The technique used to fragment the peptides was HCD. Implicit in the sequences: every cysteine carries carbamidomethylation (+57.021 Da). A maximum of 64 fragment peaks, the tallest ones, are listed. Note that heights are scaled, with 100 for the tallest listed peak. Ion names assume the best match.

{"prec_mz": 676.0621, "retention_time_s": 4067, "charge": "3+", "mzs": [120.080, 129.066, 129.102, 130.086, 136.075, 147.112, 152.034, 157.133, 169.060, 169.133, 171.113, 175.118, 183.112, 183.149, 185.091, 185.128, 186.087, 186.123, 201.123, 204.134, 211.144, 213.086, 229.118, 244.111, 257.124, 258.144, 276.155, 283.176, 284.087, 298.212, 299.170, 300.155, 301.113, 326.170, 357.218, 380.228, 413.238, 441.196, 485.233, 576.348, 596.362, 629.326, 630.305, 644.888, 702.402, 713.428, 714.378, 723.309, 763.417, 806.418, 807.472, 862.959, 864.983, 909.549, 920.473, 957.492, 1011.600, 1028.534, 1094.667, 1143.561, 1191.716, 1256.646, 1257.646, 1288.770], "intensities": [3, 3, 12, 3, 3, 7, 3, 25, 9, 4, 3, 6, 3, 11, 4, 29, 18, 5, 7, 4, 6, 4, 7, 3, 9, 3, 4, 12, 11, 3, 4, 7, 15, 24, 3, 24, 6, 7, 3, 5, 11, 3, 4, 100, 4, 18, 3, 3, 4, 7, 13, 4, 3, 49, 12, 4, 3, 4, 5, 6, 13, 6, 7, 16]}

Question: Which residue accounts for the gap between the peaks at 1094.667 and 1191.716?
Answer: It works out to 97.049, which fits proline (P) (residue mass 97.053).

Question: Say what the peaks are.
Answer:
175.118,y1 +R
713.428,y6
357.218,y6 2+
909.549,y8 +PV
1094.667,y10 +GK
1191.716,y11 +P
596.362,y11 2+
1288.770,y12 +P
644.888,y12 2+
702.402,y13 2+ +D
807.472,y15 2+ +PI
864.983,y16 2+ +D
185.128,b2 +LA
298.212,b3 +L
413.238,b4 +D
186.123,y3-H2O 2+
157.133,a2
183.149,internal PI-CO
185.091,internal DP-CO
201.123,internal LD-CO
211.144,internal PI
213.086,internal DP
229.118,internal LD
283.176,internal PGK
300.155,internal ALD
326.170,internal LDP
380.228,internal PPGK
441.196,internal DPID
576.348,internal PPGKPV

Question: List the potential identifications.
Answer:
1. LALDPIDPPGKPVPLNITR	firm

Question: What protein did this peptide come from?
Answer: Titin (TTN, Q8WZ42), residues 22279 to 22297.

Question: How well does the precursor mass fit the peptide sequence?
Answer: Theory gives m/z 676.0614; the error is then +1.1 ppm.

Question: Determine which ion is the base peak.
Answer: At m/z 644.888 the ion is y12 2+, which denotes the last 12 residues (PPGKPVPLNITR), charge 2+.

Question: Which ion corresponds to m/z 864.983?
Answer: The signal at m/z 864.983 is annotated y16 2+: the last 16 residues (DPIDPPGKPVPLNITR), charge 2+.